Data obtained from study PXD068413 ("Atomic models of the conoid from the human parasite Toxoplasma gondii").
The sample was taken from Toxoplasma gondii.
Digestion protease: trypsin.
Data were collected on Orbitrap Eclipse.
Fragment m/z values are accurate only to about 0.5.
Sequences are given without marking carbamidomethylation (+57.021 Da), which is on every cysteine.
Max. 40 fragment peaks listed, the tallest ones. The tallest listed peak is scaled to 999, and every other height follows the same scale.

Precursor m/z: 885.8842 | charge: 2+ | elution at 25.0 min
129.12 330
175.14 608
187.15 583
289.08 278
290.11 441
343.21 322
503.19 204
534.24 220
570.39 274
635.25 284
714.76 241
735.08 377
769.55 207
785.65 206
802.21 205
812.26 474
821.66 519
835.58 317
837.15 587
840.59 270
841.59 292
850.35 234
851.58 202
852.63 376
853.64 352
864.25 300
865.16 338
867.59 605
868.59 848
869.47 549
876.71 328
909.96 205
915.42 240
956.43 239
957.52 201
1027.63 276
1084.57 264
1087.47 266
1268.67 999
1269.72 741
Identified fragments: 129.12 = y1-H2O, 187.15 = a2, 343.21 = b3, 503.19 = b4, 534.24 = y5, 635.25 = y13++, 714.76 = y14++, 812.26 = y7, 835.58 = y16++, 869.47 = y8, 876.71 = parent-H2O++, 956.43 = y9, 1027.63 = y10, 1084.57 = y11, 1268.67 = y13, 1269.72 = y13 M+1
Proposed peptide: TLQCPSGASGYN[Deamidated]GNESK
Est. probability: 95%
Molecular formula: C71H111N21O30S; Precursor mass error: +0.7 ppm; Taxon: Toxoplasma gondii; Measured neutral mass: 1769.754 Da; Residues the ladder does not order: L2-Q3, P5-S6, Y11-N12, G13-K17